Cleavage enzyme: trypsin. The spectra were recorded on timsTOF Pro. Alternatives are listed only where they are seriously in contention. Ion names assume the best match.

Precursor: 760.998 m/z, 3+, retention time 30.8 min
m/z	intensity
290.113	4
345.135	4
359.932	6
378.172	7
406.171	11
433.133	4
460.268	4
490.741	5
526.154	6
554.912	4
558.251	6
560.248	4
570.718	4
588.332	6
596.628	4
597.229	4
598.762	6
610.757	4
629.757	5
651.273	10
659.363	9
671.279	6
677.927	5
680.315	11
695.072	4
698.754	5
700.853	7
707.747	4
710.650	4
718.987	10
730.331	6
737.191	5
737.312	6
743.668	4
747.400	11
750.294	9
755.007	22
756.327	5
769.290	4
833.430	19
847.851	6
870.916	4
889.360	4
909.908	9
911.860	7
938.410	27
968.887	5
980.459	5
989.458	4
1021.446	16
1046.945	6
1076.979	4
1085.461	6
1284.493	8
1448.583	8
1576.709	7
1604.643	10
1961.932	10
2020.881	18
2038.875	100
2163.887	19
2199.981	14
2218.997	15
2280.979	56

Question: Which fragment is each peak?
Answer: 460.27 -> y4; 588.33 -> y5; 659.36 -> y6; 833.43 -> y8; 980.46 -> y9; 490.74 -> y9++; 1576.71 -> y14; 909.91 -> y16++; 938.41 -> y17++; 2038.88 -> y18; 1076.98 -> y19++; 406.17 -> b3; 1085.46 -> b9; 651.27 -> b11++; 1448.58 -> b12; 2020.88 -> y18-H2O; 1284.49 -> b11-NH3; 1604.64 -> b14-H2O; 378.17 -> a3; 755.01 -> precursor-H2O+++; 2280.98 -> precursor

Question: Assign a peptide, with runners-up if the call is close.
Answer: (+57.02)-ANYGLEHQDTDM(+15.99)SSAQEIAK
P(correct): 85%

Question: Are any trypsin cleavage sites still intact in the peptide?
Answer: None present.

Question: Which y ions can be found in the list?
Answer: y4, y5, y6, y8, y9, y14, y16, y17, y18 and y19.

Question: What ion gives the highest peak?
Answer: At m/z 2038.875 the ion is y18, which denotes the last 18 residues (YGLEHQDTDMSSAQEIAK), charge 1+.

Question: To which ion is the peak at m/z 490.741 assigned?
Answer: You are looking at y9++ at m/z 490.741, which corresponds to the last 9 residues (MSSAQEIAK), charge 2+.